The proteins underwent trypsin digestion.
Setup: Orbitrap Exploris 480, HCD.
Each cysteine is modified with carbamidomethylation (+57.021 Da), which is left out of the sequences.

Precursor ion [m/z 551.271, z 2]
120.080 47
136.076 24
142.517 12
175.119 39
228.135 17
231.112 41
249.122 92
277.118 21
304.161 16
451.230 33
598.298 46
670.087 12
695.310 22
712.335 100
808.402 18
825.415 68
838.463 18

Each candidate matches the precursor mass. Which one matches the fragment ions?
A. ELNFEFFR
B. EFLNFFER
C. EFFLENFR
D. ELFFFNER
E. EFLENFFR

Pick B, EFLNFFER. b and y ions matched to peaks: 2 for A, 7 for B, 3 for C, 3 for D and 4 for E.

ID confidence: 99%
Assigned peaks: 712.34 (y5), 249.12 (a2), 825.42 (y6), 120.08 (imm(F)), 598.30 (y4), 175.12 (y1), 451.23 (y3), 695.31 (y5-NH3), 277.12 (b2), 808.40 (y6-NH3), 228.14 (LN internal), 304.16 (y2)